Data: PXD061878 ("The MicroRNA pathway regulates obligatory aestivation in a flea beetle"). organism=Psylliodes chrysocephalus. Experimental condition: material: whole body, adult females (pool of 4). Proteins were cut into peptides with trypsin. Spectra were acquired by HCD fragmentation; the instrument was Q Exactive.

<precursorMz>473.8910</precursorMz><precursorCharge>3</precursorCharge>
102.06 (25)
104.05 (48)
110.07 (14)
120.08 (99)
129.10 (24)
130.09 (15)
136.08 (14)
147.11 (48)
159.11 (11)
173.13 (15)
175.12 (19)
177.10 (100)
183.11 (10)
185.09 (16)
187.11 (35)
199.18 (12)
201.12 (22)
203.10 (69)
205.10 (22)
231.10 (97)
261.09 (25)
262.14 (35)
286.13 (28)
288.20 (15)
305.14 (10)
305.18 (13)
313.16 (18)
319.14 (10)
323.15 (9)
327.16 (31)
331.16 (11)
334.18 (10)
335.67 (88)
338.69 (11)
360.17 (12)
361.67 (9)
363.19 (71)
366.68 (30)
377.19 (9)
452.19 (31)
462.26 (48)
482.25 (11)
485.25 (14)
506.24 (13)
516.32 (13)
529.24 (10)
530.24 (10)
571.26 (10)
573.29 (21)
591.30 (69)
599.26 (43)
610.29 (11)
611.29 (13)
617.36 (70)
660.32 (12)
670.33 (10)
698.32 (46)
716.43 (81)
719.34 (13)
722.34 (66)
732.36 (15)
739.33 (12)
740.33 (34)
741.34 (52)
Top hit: GQHEFVMEVTDK
Estimated confidence: very strong, 99%
Other candidates: none
Precursor mass error: +0.8 ppm
Share of listed intensity explained: 40%
Bonds covered: 9 of 11
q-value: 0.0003
Protein's organism: Psylliodes chrysocephalus
Observed mass: 1418.651 Da
Stretches of unproven order: G1-H3
Interpreted peaks: {"imm. E": 102.06, "imm. M": 104.05, "imm. H": 110.07, "imm. F": 120.08, "y(1)-H2O": 129.10, "y(1)-NH3": 130.09, "y(1)": 147.11, "y(2)": 262.14, "b(3)-H2O": 305.14, "b(3)": 323.15, "y(6)^2": 361.67, "y(3)": 363.19, "b(4)": 452.19, "y(4)": 462.26, "b(9)^2": 529.24, "a(5)": 571.26, "y(5)-H2O": 573.29, "y(5)": 591.30, "b(5)": 599.26, "a(6)": 670.33, "b(6)": 698.32, "y(6)": 722.34}